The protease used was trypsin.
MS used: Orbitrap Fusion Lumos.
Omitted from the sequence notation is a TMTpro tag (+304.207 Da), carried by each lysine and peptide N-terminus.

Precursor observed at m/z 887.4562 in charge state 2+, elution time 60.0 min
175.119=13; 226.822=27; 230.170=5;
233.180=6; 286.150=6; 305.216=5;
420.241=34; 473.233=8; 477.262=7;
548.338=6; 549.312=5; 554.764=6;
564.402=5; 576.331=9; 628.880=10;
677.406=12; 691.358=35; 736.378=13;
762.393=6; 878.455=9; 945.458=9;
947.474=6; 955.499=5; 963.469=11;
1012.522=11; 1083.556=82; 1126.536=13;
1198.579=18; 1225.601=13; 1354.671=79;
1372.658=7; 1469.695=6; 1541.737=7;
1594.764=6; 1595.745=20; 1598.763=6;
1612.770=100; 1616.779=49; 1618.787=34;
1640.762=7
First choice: DGVDAGGSYVFVQR (confident, 99%)
Elemental formula: C72[13C]7H121N19[15N]2O25
Calculated monoisotopic mass: 1772.9018 Da
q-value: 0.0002
Stretches of unproven order: G7-S8, V12-Q13
Assigned peaks: {"175.12": "y1", "549.31": "y4", "955.50": "y8", "1012.52": "y9", "1083.56": "y10", "1198.58": "y11", "1354.67": "y13", "420.24": "b1", "477.26": "b2", "576.33": "b3", "691.36": "b4", "762.39": "b5", "963.47": "b8", "1126.54": "b9", "1225.60": "b10", "1372.66": "b11", "286.15": "y2-NH3", "945.46": "b8-H2O", "548.34": "a3", "878.46": "prec-H2O^2", "305.22": "intact tag"}